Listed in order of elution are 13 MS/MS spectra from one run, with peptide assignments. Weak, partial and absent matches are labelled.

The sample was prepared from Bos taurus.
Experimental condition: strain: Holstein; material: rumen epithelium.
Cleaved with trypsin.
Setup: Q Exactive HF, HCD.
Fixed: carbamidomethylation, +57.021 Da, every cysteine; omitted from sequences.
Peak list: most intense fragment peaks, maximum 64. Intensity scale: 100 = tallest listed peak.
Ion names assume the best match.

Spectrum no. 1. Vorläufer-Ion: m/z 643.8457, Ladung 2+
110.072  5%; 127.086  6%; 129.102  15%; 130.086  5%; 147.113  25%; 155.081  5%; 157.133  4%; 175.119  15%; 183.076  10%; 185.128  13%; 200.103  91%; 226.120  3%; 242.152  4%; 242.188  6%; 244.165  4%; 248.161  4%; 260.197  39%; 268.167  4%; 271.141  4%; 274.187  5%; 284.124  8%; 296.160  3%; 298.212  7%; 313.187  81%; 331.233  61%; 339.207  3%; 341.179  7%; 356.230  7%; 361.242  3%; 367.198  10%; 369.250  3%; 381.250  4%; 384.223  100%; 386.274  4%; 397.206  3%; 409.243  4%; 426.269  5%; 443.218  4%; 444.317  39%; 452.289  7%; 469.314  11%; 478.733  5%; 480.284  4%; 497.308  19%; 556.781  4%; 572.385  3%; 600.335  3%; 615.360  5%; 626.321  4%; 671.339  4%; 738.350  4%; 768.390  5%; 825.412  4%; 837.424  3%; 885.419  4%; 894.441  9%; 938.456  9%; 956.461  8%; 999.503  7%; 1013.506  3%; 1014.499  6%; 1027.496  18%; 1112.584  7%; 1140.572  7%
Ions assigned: 129.102 [y1-H2O], 130.086 [y1-NH3], 147.113 [y1], 260.197 [y2], 331.233 [y3], 443.218 [b8 2+], 478.733 [b9 2+], 885.419 [b8], 938.456 [b9-H2O], 956.461 [b9], 999.503 [a10], 1027.496 [b10], 1112.584 [a11], 1140.572 [b11]
Peptide: AMQRPETAAALK
Conf.: 0.85
Other candidates: none in contention
Mass error: -3.4 ppm; Bonds covered: 4 of 11

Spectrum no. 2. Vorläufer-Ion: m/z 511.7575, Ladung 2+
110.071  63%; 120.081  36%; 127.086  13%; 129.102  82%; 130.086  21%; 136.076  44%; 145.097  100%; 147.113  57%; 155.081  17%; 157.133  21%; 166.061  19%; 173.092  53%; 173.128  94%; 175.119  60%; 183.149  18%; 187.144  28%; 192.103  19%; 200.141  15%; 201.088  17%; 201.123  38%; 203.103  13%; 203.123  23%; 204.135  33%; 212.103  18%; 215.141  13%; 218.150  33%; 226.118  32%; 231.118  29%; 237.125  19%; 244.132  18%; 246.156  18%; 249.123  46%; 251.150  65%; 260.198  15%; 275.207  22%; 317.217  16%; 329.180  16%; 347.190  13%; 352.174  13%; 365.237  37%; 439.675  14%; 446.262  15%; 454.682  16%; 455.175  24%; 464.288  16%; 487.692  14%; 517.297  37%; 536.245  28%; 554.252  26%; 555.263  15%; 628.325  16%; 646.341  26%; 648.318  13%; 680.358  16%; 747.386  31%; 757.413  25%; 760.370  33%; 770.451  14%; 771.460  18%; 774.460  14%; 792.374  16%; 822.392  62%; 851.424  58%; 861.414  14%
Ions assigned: 173.128 [a2], 175.119 [y1], 201.123 [b2], 246.156 [y2], 648.318 [y6], 822.392 [y8]
Peptide: SISSSLSDAR
Conf.: 0.75
Other candidates: none in contention

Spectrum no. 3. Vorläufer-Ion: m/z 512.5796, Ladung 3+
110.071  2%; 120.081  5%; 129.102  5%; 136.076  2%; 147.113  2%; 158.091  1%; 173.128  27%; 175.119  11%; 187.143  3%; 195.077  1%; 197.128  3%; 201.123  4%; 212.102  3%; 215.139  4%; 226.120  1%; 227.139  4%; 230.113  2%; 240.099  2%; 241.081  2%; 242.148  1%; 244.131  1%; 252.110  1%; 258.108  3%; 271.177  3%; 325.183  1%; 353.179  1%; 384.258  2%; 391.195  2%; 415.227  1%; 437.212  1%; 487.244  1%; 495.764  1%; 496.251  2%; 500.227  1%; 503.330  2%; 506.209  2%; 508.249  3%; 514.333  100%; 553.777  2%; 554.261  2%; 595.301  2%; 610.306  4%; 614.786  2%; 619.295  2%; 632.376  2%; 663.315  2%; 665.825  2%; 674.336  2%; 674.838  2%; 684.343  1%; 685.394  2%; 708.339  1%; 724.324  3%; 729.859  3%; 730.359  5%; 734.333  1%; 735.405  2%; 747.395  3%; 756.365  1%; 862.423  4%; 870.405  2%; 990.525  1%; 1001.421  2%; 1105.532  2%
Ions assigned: 110.071 [Imm-H], 120.081 [Imm-F], 158.091 [y1-NH3], 175.119 [y1], 252.110 [b2], 437.212 [y3], 500.227 [b4], 508.249 [y4], 595.301 [b5-H2O], 614.786 [b11-H2O 2+], 684.343 [b6], 724.324 [y6]
Peptide: NHFTLAQSEAFDR
Conf.: 0.90
Other candidates: none in contention
Mass error: +0.3 ppm; Bonds covered: 7 of 12
Probable co-eluting peptide: SIQEIQELDKDDESLRK (4+, m/z 512.26): 147.113 [y1], 201.123 [b2], 503.330 [y4], 632.376 [y5], 747.395 [y6], 862.423 [y7], 990.525 [y8]

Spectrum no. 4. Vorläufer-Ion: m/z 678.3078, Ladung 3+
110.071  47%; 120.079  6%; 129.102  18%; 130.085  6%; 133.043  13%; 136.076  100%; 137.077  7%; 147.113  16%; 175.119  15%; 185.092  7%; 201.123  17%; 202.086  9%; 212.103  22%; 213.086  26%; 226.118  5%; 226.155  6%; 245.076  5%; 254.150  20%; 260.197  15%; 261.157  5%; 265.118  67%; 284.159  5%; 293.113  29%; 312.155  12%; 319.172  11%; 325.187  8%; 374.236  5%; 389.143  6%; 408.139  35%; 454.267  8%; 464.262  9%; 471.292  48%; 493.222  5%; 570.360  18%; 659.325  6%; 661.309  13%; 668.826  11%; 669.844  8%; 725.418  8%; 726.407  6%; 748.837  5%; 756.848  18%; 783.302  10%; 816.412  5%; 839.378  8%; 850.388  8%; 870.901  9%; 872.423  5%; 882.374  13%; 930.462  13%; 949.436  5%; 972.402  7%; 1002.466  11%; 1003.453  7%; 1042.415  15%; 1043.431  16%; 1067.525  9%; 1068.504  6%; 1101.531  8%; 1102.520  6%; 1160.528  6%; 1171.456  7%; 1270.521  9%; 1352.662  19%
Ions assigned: 110.071 [Imm-H], 129.102 [y1-H2O], 130.085 [y1-NH3], 133.043 [Imm-C(cam)], 136.076 [Imm-Y], 137.077 [Imm-Y isotope], 147.113 [y1], 185.092 [int. PS], 212.103 [int. PN], 245.076 [int. ED], 260.197 [y2], 265.118 [a2], 293.113 [b2], 312.155 [int. DVP], 325.187 [int. PNI], 374.236 [y3], 408.139 [b3], 454.267 [y4-NH3], 471.292 [y4], 570.360 [y5], 756.848 [y13 2+], 870.901 [y15 2+], 930.462 [y8], 1067.525 [y9], 1352.662 [y12]
Peptide: YEDICPSTHNMDVPNIK
Conf.: 0.99
Other candidates: none in contention
Mass error: -0.7 ppm; Bonds covered: 11 of 16

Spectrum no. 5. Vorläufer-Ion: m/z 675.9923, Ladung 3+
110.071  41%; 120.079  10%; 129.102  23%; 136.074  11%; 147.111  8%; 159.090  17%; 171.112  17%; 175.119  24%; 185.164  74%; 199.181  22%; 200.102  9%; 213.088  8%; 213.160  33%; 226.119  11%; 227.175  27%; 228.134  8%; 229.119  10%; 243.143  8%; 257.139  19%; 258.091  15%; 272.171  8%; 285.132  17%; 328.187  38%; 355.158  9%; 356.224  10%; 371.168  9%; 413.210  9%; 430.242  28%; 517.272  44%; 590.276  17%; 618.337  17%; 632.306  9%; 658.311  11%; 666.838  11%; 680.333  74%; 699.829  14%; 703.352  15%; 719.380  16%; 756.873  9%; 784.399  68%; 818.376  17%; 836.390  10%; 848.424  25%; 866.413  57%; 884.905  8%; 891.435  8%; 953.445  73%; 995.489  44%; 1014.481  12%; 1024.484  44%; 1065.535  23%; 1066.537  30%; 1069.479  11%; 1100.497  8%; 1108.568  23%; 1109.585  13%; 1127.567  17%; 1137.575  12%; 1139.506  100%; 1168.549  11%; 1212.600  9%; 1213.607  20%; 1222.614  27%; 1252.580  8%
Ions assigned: 110.071 [Imm-H], 171.112 [b2], 175.119 [y1], 272.171 [y2], 590.276 [y15 3+], 632.306 [y5], 699.829 [y12 2+], 703.352 [y6], 818.376 [y7], 836.390 [y14 2+], 884.905 [y15 2+], 1069.479 [y9], 1168.549 [y10]
Peptide: LGSPCIMVVNHDASCIPR
Conf.: 0.90
Other candidates: none in contention
Mass error: -2.1 ppm; Bonds covered: 11 of 17
Probable co-eluting peptide: VLDASWYSPGTR (2+, m/z 676.33): 213.160 [b2], 328.187 [b3], 430.242 [y4], 517.272 [y5], 680.333 [y6], 866.413 [y7], 953.445 [y8], 1024.484 [y9], 1139.506 [y10]

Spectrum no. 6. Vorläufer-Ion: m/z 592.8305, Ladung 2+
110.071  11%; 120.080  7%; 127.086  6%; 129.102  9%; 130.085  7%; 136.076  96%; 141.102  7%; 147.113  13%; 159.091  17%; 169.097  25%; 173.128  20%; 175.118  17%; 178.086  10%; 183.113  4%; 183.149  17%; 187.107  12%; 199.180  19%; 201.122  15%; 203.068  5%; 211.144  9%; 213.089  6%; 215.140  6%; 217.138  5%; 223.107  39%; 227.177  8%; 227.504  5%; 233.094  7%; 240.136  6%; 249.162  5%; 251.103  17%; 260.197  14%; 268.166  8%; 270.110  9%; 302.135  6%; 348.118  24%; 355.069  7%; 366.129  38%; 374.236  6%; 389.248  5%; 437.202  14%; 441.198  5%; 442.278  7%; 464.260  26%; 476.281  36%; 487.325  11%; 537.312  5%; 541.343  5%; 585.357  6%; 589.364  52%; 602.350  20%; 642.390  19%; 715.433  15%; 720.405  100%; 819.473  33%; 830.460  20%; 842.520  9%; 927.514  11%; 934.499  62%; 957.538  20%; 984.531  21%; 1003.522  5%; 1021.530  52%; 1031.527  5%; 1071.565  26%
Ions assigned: 129.102 [y1-H2O], 130.085 [y1-NH3], 147.113 [y1], 173.128 [a2], 183.113 [b2-H2O], 201.122 [b2], 240.136 [b3-H2O], 260.197 [y2], 270.110 [int. GPD], 374.236 [y3], 441.198 [int. PDLD], 464.260 [y8 2+], 487.325 [y4], 602.350 [y5], 715.433 [y6], 830.460 [y7], 927.514 [y8], 984.531 [y9], 1021.530 [b10-NH3], 1071.565 [y10]
Peptide: ISGPDLDLNLK
Conf.: 0.99
Other candidates: none in contention
Mass error: +1.3 ppm; Bonds covered: 10 of 10

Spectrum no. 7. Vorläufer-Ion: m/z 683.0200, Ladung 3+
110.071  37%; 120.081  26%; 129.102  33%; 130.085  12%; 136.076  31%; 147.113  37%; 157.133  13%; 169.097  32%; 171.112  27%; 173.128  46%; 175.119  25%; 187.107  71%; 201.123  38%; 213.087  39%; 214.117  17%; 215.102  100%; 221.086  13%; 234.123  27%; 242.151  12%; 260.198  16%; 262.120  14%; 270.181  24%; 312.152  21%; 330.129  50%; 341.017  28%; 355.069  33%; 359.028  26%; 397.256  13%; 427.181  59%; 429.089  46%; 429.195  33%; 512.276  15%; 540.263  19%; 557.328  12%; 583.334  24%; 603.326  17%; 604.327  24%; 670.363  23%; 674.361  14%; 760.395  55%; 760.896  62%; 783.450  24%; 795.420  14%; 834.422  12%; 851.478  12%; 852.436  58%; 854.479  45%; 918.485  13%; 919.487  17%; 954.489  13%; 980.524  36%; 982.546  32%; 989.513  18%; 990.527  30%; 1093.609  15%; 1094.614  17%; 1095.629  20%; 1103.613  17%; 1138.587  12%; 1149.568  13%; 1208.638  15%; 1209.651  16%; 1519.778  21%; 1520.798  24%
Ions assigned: 110.071 [Imm-H], 129.102 [y1-H2O], 130.085 [y1-NH3], 147.113 [y1], 187.107 [a2], 215.102 [b2], 260.198 [y2], 312.152 [int. DVP], 330.129 [int. DVD], 397.256 [y3], 427.181 [int. DVPD], 429.195 [b4], 540.263 [int. PDVDI], 583.334 [y4], 760.395 [y13 2+], 760.896 [y13 2+ isotope], 795.420 [y6], 834.422 [y7-H2O], 852.436 [y7], 980.524 [y8], 1093.609 [y9], 1094.614 [y9 isotope], 1208.638 [y10], 1209.651 [y10 isotope], 1519.778 [y13]
Peptide: VDVDVPDVDIKGPDWHLK
Conf.: 0.98
Other candidates: none in contention
Mass error: -2.0 ppm; Bonds covered: 12 of 17
Probable co-eluting peptide: VAVLQALASTVHR (2+, m/z 682.90): 171.112 [b2], 175.119 [y1], 270.181 [b3], 670.363 [y6], 783.450 [y7], 854.479 [y8], 982.546 [y9], 1095.629 [y10]

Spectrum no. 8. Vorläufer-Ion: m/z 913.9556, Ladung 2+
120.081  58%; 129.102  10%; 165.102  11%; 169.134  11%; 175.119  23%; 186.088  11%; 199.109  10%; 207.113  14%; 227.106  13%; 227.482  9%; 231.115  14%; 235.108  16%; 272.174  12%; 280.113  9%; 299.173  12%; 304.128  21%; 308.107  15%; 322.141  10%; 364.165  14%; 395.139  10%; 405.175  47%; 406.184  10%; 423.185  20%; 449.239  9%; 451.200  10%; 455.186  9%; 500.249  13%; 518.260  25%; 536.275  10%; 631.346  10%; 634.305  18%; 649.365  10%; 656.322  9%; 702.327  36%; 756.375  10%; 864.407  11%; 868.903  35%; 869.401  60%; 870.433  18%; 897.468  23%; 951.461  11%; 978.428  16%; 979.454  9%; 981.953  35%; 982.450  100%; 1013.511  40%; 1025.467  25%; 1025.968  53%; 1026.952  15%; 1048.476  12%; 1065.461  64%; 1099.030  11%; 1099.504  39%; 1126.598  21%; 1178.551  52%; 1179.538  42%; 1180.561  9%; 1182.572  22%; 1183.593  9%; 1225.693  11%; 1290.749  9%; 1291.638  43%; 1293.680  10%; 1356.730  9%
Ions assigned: 120.081 [Imm-F], 129.102 [y1-H2O], 304.128 [b3-H2O], 322.141 [b3], 405.175 [b4-H2O], 423.185 [b4], 449.239 [int. SFTI], 518.260 [b5-H2O], 536.275 [b5], 631.346 [b6-H2O], 634.305 [y5], 649.365 [b6], 864.407 [y7], 870.433 [y15 2+], 978.428 [y8], 1065.461 [y9], 1178.551 [y10], 1291.638 [y11]
Peptide: SSFTILLSNTETQEEK
Conf.: 0.98
Other candidates: none in contention
Mass error: +1.2 ppm; Bonds covered: 9 of 15

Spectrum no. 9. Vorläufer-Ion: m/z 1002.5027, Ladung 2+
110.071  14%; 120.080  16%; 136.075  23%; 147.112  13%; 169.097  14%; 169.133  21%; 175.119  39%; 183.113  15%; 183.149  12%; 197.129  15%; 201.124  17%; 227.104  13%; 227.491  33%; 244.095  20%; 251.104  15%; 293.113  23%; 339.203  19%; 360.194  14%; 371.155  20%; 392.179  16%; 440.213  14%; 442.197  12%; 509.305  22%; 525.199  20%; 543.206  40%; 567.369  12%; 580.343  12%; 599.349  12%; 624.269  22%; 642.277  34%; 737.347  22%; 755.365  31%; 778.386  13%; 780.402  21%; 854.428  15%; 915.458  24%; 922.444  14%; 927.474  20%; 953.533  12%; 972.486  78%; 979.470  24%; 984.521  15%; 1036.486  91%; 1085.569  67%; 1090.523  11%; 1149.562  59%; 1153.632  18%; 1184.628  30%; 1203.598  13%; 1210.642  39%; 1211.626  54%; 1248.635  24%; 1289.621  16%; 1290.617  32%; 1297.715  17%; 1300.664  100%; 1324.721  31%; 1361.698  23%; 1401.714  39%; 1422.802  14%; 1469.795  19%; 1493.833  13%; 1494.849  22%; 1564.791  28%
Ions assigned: 110.071 [Imm-H], 120.080 [Imm-F], 136.075 [Imm-Y], 175.119 [y1], 244.095 [b2], 360.194 [int. PVY], 440.213 [b4], 780.402 [y6], 915.458 [b15 2+], 927.474 [y7], 1090.523 [y8], 1203.598 [y9], 1300.664 [y10], 1401.714 [y11], 1564.791 [y12]
Peptide: ENPVYTPLYFPEELHR
Conf.: 0.95
Other candidates: none in contention
Mass error: +6.0 ppm; Bonds covered: 9 of 15
Probable co-eluting peptide: SYYEVLVLGGGSGGISM[+15.9949]AAR (2+, m/z 1002.00): 251.104 [b2], 543.206 [b4], 642.277 [b5], 755.365 [b6], 778.386 [y8], 854.428 [b7], 922.444 [y10], 979.470 [y11], 1036.486 [y12], 1149.562 [y13], 1248.635 [y14]

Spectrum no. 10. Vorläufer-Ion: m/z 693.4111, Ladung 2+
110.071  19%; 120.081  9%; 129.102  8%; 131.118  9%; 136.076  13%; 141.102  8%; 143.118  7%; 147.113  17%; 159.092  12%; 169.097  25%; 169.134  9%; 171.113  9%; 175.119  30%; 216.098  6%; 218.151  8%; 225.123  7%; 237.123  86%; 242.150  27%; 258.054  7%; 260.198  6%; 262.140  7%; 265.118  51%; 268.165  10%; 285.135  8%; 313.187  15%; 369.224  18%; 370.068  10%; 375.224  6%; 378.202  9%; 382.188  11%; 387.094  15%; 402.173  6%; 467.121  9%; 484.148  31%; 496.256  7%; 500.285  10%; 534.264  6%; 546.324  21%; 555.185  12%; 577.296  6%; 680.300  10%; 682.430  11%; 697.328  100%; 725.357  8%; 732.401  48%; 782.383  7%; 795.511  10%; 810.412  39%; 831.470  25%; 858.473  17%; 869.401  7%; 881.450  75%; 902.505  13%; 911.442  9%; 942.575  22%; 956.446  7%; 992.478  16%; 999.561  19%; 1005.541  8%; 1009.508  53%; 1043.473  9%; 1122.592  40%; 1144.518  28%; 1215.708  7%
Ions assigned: 120.081 [Imm-F], 143.118 [a2], 171.113 [b2], 175.119 [y1], 369.224 [y3], 682.430 [y6], 795.511 [y7], 942.575 [y8], 1215.708 [y11]
Peptide: VASSVFITLVPPR
Conf.: 0.90
Other candidates: none in contention
Mass error: -0.1 ppm; Bonds covered: 6 of 12

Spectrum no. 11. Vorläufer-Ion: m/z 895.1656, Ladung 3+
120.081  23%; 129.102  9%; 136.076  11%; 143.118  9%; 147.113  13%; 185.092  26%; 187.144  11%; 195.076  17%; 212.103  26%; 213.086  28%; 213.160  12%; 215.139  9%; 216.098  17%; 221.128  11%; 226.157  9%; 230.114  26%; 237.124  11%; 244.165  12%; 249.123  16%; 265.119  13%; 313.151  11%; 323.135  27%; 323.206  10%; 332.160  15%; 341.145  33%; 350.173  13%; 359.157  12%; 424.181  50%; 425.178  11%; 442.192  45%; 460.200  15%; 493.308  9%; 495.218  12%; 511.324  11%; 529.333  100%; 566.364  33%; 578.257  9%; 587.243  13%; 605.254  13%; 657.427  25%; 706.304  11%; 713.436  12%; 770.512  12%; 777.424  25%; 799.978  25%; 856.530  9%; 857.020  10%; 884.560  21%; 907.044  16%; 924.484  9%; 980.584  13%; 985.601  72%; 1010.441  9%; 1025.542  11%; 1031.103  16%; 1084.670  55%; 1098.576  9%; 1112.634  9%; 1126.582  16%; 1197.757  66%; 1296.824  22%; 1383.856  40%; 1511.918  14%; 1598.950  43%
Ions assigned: 120.081 [Imm-F], 129.102 [y1-H2O], 136.076 [Imm-Y], 147.113 [y1], 187.144 [int. TI-CO], 212.103 [int. TQ-H2O], 213.086 [b2-H2O], 213.160 [int. VL], 215.139 [int. TI], 216.098 [int. SQ], 221.128 [int. TF-CO], 226.157 [int. KP], 230.114 [int. TQ], 237.124 [int. TY-CO], 249.123 [int. TF], 265.119 [int. TY], 332.160 [int. TFT-H2O], 341.145 [b3-H2O], 350.173 [int. TFT], 359.157 [b3], 442.192 [b4-H2O], 460.200 [b4], 493.308 [y9 2+], 511.324 [y5-H2O], 529.333 [y5], 605.254 [b5-H2O], 657.427 [y6], 706.304 [b6-H2O], 770.512 [y7], 799.978 [y15 2+], 856.530 [y16 2+], 884.560 [y8], 907.044 [y17 2+], 980.584 [y18 2+], 985.601 [y9], 1031.103 [y19 2+], 1084.670 [y10], 1112.634 [y20 2+], 1126.582 [b20 2+], 1197.757 [y11], 1296.824 [y12], 1383.856 [y13], 1511.918 [y14], 1598.950 [y15]
Peptide: ETQTYTFTISQSVLVTNLKPATIK
Conf.: 0.90
Other candidates: none in contention
Mass error: +10.0 ppm; Bonds covered: 19 of 23

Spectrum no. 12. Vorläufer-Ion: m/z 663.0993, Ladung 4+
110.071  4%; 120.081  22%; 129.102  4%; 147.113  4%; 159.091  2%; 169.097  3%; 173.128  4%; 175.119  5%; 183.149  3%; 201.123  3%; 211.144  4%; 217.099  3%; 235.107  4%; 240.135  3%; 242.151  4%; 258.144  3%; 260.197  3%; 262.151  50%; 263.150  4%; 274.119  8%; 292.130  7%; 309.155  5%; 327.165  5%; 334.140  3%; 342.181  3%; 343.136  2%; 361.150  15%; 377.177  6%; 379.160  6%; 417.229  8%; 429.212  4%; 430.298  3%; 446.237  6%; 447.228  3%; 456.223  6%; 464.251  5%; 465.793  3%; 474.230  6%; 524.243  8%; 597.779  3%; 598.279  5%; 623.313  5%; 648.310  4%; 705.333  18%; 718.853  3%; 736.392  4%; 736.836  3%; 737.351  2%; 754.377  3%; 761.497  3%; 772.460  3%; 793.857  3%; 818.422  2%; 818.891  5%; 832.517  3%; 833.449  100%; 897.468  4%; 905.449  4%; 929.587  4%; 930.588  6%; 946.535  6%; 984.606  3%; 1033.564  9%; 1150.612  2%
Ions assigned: 110.071 [Imm-H], 129.102 [y1-H2O], 147.113 [y1], 260.197 [y2], 456.223 [b9-H2O 2+], 598.279 [b11 2+], 718.853 [b13 2+], 754.377 [b14 2+], 772.460 [y7], 818.891 [b15 2+]
Peptide: KLDGEASDLHEQIAELQAQIAELK
Conf.: 0.90
Other candidates: none in contention
Mass error: +0.9 ppm; Bonds covered: 7 of 23

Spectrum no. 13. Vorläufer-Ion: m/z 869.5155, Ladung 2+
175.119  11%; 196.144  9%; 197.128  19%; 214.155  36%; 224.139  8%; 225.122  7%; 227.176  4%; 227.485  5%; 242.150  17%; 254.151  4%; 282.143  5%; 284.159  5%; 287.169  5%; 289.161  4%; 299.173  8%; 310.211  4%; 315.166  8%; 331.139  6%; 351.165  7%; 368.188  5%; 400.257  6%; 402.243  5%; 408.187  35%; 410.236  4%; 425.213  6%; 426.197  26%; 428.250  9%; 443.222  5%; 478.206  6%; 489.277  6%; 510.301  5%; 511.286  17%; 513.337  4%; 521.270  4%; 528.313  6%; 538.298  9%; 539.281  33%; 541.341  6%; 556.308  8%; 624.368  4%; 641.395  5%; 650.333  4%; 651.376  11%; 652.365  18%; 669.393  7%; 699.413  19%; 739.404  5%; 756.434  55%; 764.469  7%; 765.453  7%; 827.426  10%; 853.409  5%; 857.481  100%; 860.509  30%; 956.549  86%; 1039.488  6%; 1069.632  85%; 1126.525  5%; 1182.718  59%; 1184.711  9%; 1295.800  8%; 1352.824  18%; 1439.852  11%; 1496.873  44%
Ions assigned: 175.119 [y1], 214.155 [a2], 224.139 [b2-H2O], 225.122 [b2-NH3], 227.176 [int. LL], 242.150 [b2], 282.143 [b3-NH3], 289.161 [y2], 299.173 [b3], 315.166 [int. SLN], 368.188 [b4-H2O], 402.243 [y3], 425.213 [b5-H2O], 426.197 [b5-NH3], 428.250 [int. LSLN], 443.222 [b5], 489.277 [y4], 528.313 [a6], 538.298 [b6-H2O], 539.281 [b6-NH3], 556.308 [b6], 641.395 [a7], 651.376 [b7-H2O], 652.365 [b7-NH3], 669.393 [b7], 699.413 [y6], 739.404 [y7-NH3], 756.434 [y7], 764.469 [b8-H2O], 765.453 [b8-NH3], 857.481 [y8], 860.509 [precursor-H2O 2+], 956.549 [y9], 1069.632 [y10], 1182.718 [y11], 1295.800 [y12], 1352.824 [y13], 1439.852 [y14], 1496.873 [y15]
Peptide: QLGSGLLLVTGPLSLNR
Conf.: 0.99
Other candidates: none in contention
Mass error: +0.9 ppm; Bonds covered: 14 of 16